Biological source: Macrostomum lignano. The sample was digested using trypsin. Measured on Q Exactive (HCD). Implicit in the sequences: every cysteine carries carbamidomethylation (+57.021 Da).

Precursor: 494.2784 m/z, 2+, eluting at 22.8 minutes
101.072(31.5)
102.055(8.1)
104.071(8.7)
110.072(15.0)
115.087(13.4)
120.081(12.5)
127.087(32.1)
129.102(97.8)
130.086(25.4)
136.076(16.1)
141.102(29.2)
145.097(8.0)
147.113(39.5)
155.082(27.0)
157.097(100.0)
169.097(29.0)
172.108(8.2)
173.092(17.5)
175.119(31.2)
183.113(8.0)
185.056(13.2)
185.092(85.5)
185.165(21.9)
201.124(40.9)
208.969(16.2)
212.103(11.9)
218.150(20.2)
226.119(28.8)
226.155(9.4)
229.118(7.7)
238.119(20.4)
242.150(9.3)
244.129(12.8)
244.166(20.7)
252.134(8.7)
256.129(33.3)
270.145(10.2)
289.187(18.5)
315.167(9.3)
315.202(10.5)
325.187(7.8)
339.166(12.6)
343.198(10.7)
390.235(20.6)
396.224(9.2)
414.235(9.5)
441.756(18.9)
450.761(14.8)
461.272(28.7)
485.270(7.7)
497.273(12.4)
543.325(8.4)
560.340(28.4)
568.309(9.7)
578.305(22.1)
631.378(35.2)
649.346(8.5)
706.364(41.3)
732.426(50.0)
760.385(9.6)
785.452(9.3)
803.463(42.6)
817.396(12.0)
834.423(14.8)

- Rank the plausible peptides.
  SPATAVATAAK [high]

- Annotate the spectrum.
  y1-18 (129.102), y1-17 (130.086), internal-PA-28 (141.102), internal-AT-28 (145.097), y1 (147.113), internal-AT-18 (155.082), a2 (157.097), internal-PA (169.097), internal-AT (173.092), b2 (185.092), y2-17 (201.124), y2 (218.150), internal-ATA-18 (226.119), b3-18 (238.119), internal-AVA (242.150), internal-ATA (244.129), internal-PAT-18 (252.134), b3 (256.129), internal-PAT (270.145), y3 (289.187), internal-ATAA (315.167), b4-18 (339.166), internal-ATAV (343.198), y4 (390.235), y10-18^2 (441.756), y10^2 (450.761), y5 (461.272), p-18^2 (485.270), y6 (560.340), y7 (631.378), y8 (732.426), y9-18 (785.452), y9 (803.463)

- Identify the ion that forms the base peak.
  The ion a2 accounts for m/z 157.097: the first 2 residues (SP), charge 1+, minus CO.

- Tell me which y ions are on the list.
  y1, y2, y3, y4, y5, y6, y7, y8, y9 and y10.

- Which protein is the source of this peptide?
  RRM domain-containing protein (BOX15_Mlig002753g1, A0A267FF41), residues 312 to 322.